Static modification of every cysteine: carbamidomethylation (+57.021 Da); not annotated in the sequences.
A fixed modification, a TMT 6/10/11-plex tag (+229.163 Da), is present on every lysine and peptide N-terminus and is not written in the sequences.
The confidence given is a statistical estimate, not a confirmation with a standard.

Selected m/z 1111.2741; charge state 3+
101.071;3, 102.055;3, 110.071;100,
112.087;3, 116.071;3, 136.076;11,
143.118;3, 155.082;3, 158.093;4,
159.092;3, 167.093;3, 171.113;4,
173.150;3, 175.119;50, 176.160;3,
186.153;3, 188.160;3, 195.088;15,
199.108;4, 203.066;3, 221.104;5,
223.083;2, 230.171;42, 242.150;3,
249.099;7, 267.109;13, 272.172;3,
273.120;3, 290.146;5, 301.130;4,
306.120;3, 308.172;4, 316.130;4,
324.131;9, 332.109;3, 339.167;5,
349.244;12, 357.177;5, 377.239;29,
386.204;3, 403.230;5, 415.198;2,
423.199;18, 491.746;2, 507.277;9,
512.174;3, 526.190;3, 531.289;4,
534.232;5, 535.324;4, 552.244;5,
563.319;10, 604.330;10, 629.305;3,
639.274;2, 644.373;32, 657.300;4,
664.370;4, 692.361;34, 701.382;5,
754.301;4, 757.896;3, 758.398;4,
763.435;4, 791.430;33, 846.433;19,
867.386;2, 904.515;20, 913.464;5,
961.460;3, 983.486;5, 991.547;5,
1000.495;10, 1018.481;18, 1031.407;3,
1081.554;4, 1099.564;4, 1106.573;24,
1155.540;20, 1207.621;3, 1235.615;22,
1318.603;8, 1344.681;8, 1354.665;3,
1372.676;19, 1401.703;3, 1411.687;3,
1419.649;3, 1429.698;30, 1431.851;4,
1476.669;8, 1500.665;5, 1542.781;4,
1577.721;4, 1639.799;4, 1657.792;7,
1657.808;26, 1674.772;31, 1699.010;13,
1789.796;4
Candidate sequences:
- YGGPPPDSVYSGVQPGIGTEVFVGKIPR (confidence 90%)
Elemental formula: C148[13C]8H241N35[15N]2O43
Calculated monoisotopic mass: 3330.8018 Da
Share of listed intensity explained: 19%
Bond coverage: 10 of 27
Protein match: Heterogeneous nuclear ribonucleoprotein R (HNRNPR, O43390)
Species: Homo sapiens
Order taken from the database: Y1-G3, P6-D7, Y10-Q14, P15-I17, G18-I26
Fragment matches: imm Q 101.071, imm E 102.055, imm R-NH3 112.087, imm Y 136.076, y1-NH3 158.093, y1 175.119, cleaved tag 230.171, y2 272.172, b3 507.277, b4 604.330, b5 701.382, b7 913.464, b8 1000.495, b9-H2O 1081.554, b9 1099.564, y11 1431.851, y14 1699.010

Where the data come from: Sample: Homo sapiens. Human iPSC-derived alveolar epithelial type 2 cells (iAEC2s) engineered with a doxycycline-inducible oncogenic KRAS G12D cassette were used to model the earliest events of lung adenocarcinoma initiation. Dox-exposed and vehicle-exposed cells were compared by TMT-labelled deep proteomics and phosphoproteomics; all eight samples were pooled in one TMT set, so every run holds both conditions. Sample details: strain: iPSC line with NKX2-1 GFP and SFTPC tdTomato reporters; material: iPSC-derived alveolar epithelial type 2 cells; genotype: doxycycline-inducible KRAS G12D in AAVS1; extract: whole proteome; tmt mix: doxycycline vs vehicle. Proteins were cut into peptides with trypsin. Acquisition instrument: Q Exactive HF-X. The software merged each recognised isotope cluster into one peak at charge 1.